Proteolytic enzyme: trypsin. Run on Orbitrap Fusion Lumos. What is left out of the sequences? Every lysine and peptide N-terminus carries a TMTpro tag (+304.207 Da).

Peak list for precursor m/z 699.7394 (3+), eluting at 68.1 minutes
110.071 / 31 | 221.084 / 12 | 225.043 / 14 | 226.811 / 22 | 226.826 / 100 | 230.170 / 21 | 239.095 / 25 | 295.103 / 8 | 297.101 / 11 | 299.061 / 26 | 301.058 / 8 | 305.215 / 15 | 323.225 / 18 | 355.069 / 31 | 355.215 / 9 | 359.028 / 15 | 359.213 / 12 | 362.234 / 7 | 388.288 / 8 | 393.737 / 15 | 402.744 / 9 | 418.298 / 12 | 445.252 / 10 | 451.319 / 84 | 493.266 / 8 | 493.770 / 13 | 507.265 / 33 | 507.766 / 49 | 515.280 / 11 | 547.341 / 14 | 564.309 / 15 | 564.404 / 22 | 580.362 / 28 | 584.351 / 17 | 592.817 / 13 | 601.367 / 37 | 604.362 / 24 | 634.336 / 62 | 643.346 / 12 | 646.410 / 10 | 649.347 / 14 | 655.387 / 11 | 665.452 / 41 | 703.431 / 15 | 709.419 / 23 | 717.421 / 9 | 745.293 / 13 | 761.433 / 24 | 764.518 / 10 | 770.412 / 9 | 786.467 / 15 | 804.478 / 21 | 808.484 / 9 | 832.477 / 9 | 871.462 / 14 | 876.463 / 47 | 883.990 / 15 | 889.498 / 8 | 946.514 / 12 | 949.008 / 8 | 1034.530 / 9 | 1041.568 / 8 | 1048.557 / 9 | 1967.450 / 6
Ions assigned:
451.319: y1 +K
564.404: y2 +L
665.452: y3 +T
764.518: y4 +V
418.298: b1 +L
547.341: b2 +Q(deam)
646.410: b3 +V
761.433: b4 +D
832.477: b5 +A
889.498: b6 +G
946.514: b7 +G
804.478: a5
305.215: cleaved tag
Interpretation: LQ(deam)VDAGGTATNVTLK - near certain, 99%
Modified residues: deamidation on Q2 | Chemical formula: C79[13C]14H159N19[15N]4O30 | Calculated mass: 2096.1974 Da | Measured neutral mass: 2096.196 Da